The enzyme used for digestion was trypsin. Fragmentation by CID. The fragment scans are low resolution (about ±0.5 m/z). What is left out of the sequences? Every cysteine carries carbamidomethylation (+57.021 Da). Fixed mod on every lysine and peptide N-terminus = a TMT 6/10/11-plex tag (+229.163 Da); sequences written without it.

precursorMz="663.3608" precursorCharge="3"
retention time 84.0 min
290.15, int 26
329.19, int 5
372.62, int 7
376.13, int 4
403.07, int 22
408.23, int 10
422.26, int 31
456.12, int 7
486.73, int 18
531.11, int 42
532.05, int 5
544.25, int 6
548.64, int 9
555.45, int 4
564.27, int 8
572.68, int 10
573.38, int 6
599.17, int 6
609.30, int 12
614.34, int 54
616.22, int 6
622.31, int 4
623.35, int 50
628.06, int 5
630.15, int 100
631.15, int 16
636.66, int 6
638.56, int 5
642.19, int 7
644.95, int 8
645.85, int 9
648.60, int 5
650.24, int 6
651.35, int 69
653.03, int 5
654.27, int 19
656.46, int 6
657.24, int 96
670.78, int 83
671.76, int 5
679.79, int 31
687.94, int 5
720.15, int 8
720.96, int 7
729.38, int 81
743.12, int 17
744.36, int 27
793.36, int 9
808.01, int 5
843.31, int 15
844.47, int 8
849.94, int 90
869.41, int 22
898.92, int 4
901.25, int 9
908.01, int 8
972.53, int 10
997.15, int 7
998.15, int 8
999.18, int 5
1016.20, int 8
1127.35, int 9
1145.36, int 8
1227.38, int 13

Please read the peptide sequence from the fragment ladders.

Precursor m/z = 663.3608, charge = 3+, neutral mass = 1987.061 Da.

The y series is read from the C-terminus and starts from water plus a proton (19.018):
y2 290.15: +271.13 = a gap, perhaps D + R
y3 403.07: +112.92 = L/I
y4 531.11: +128.04 = Q
y5 630.15: +99.04 = V
y6 743.12: +112.97 = L/I
y8 901.25: +158.13 = a gap, perhaps A + S, or G + T
y9 1016.20: +114.95 = D
y10 1145.36: +129.16 = E
The whole peptide (MH+) lies 842.71 above the last y ion, matching an unresolved gap

b ladder as read from the N-terminus, with a proton (1.007) as the base:
b2 456.12: +455.11 = a gap, perhaps E + P, or L/I + L/I, after taking off the terminal +229.16
b3 616.22: +160.10 = C(+57.02)
b4 744.36: +128.14 = Q
b5 843.31: +98.95 = V
b6 972.53: +129.22 = E

These singly charged ions give only part of the sequence: [gap 455.11]CQVED[gap 158.13]LVQL[gap 271.13]. L = Leu or Ile.

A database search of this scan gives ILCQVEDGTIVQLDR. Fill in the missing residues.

Gap 455.11 -> (tmt)-IL (455.331)
Gap 158.13 -> GT (158.069)
Gap 271.13 -> DR (271.128)
Calculated mass 1987.061 Da; observed 1987.061 Da.

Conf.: 99%
Ions assigned:
290.15  y2
403.07  y3
422.26  b5(2+) or y7(2+)
456.12  b2
531.11  y4
532.05  y4 iso1
544.25  b7(2+)
572.68  b8(2+)
614.34  b9-H2O(2+)
616.22  b3
623.35  b9(2+)
630.15  y5
631.15  y5 iso1
657.24  precursor-H2O(3+)
670.78  b10-H2O(2+)
679.79  b10(2+)
729.38  b11(2+)
743.12  y6
744.36  b4
793.36  b12(2+)
843.31  b5
849.94  b13(2+)
901.25  y8
972.53  b6
1016.20  y9
1127.35  y10-H2O or b8-NH3
1145.36  y10
1227.38  b9-H2O or y11-NH3